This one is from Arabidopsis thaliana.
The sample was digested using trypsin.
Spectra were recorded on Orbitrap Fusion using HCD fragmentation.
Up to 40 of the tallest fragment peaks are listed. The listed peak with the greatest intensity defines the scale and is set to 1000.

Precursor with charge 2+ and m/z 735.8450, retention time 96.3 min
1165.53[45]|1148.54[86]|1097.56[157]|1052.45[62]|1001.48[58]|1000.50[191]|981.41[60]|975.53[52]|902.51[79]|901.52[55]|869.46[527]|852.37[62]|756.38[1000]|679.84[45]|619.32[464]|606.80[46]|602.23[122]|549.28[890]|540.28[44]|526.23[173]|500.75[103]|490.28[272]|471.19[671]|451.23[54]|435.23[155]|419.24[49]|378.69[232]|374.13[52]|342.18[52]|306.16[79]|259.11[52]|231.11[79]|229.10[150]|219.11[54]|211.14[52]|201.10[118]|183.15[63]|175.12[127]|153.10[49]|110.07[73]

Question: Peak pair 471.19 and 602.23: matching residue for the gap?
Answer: It works out to 131.04, which fits methionine (M) (residue mass 131.04).

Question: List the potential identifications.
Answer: (-17.03)-QFDPMLHEAIMR (0.99)

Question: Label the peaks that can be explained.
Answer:
756.38  y6
549.28  y9++
471.19  b4
869.46  y7
619.32  y5
490.28  y4
378.69  y6++
1000.50  y8
1097.56  y9
435.23  y7++
229.10  int. PM
175.12  y1
602.23  b5
201.10  int. PM-CO
500.75  y8++
231.11  a2
306.16  y2
110.07  Imm-H
852.37  b7
1052.45  b9
981.41  b8
259.11  b2
374.13  b3
342.18  int. PML
419.24  y3
606.80  y10++
1165.53  b10
540.28  y9-H2O++

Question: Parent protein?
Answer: GrpE protein homolog (EMB1241, Q9XQC7), residues 252 to 263; it is shared, with other genes numbering 1.

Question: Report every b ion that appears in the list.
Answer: b2, b3, b4, b5, b7, b8, b9 and b10.